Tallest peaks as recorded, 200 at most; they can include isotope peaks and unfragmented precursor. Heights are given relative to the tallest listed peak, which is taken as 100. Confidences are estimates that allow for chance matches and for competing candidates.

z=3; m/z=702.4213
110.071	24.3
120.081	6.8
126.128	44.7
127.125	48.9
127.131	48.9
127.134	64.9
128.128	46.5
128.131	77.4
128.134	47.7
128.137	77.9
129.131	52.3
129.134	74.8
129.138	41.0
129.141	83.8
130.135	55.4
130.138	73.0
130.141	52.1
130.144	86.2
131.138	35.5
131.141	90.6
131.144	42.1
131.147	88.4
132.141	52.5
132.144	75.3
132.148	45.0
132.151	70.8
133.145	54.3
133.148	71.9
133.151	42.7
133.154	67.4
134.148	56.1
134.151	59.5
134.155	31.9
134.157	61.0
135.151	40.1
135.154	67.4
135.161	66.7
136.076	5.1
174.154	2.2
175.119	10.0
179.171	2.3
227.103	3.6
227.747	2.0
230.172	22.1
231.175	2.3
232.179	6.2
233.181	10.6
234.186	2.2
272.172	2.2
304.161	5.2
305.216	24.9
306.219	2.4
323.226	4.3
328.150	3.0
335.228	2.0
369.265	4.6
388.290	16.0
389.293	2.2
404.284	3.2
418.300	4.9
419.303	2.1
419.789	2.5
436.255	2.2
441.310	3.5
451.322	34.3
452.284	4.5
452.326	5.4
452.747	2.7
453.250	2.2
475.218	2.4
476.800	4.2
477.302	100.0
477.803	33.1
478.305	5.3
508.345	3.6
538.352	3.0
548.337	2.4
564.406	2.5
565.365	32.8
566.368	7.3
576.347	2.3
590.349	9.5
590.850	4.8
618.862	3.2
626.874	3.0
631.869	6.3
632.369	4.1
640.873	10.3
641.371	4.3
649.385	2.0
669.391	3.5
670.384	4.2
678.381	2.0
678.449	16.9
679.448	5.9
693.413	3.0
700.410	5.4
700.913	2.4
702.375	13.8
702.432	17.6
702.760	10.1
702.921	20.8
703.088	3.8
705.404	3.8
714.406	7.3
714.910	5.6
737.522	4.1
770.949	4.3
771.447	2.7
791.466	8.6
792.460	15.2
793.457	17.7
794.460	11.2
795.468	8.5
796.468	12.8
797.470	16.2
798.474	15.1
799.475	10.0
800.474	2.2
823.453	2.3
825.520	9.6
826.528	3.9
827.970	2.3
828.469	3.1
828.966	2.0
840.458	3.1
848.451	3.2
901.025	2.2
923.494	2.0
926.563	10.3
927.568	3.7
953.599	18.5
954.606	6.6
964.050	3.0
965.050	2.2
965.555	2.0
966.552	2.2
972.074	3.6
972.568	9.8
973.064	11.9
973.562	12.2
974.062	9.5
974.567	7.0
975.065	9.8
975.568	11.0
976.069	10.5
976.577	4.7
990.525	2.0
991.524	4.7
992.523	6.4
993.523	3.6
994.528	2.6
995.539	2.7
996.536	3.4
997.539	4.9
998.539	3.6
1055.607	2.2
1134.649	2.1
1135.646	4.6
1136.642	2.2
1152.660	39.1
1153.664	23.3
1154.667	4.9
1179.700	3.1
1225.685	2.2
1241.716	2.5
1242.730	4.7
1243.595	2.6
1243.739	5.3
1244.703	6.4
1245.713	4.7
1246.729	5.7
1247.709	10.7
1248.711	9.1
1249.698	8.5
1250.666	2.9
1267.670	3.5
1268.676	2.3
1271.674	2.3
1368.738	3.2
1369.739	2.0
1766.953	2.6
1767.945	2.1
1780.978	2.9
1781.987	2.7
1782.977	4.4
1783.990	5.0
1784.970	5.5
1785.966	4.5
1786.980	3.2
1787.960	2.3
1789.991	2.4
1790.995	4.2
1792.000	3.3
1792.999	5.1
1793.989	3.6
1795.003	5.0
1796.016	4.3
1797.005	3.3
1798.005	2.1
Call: [TMTpro]-K[TMTpro]TDPETFLNK[TMTpro] (confidence 99%)
Calculated mass: 2104.2350 Da
Mass error: +3.4 ppm
Share of listed intensity explained: 80%
Bonds covered: 9 of 9
From protein: EF-hand calcium-binding domain-containing protein 7 (EFCAB7, A8K855)
Protein positions: 218-227
Protein's organism: Homo sapiens
Residues whose order the peaks leave open: none
What each peak is: F immonium 120.081, reporter ion 126.128, reporter ion 127.125, reporter ion 127.131, reporter ion 127.134, reporter ion 128.128, reporter ion 128.131, reporter ion 128.134, reporter ion 128.137, reporter ion 129.131, reporter ion 129.134, reporter ion 129.138, reporter ion 129.141, reporter ion 130.135, reporter ion 130.138, reporter ion 130.141, reporter ion 130.144, reporter ion 131.138, reporter ion 131.141, reporter ion 131.144, reporter ion 131.147, reporter ion 132.141, reporter ion 132.144, reporter ion 132.148, reporter ion 132.151, reporter ion 133.145, reporter ion 133.148, reporter ion 133.151, reporter ion 133.154, reporter ion 134.148, reporter ion 134.151, reporter ion 134.155, reporter ion 134.157, reporter ion 135.151, reporter ion 135.154, reporter ion 135.161, PE internal 227.103, cleaved tag 305.216, cleaved tag 13C 306.219, PET internal 328.150, b1²⁺ 369.265, b2²⁺ 419.789, y1 451.322, y1 13C 452.326, PETF internal 475.218, b3²⁺ 477.302, b3²⁺ 13C 477.803, b3²⁺ 13C2 478.305, y2-NH3 548.337, y2 565.365, y2 13C 566.368, b5²⁺ 590.349, b5²⁺ 13C 590.850, b6-H2O²⁺ 631.869, b6-H2O²⁺ 13C 632.369, b6²⁺ 640.873, b6²⁺ 13C 641.371, y3 678.449, y3 13C 679.448, b7-H2O²⁺ 705.404, b7²⁺ 714.406, b7²⁺ 13C 714.910, b1 737.522, b8²⁺ 770.949, b8²⁺ 13C 771.447, y4 825.520, y4 13C 826.528, b9²⁺ 827.970, b9²⁺ 13C 828.469, b9²⁺ 13C2 828.966, y5 926.563, y5 13C 927.568, b3 953.599, b3 13C 954.606, y6 1055.607, y7-H2O 1134.649, y7-NH3 1135.646, y7-NH3 13C 1136.642, y7 1152.660, y7 13C 1153.664, y7 13C2 1154.667, b5 1179.700, y8-H2O 1249.698, y8-NH3 1250.666, y9 1368.738, y9 13C 1369.739

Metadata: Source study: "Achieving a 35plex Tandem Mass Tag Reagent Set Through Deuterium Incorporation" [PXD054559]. This one is from Homo sapiens. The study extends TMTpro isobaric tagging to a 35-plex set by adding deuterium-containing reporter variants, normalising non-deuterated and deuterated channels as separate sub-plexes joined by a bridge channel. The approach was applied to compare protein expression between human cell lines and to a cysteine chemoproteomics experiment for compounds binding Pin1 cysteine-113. Sample conditions: material: cells. The protease here was trypsin. How were the ions fragmented? By HCD.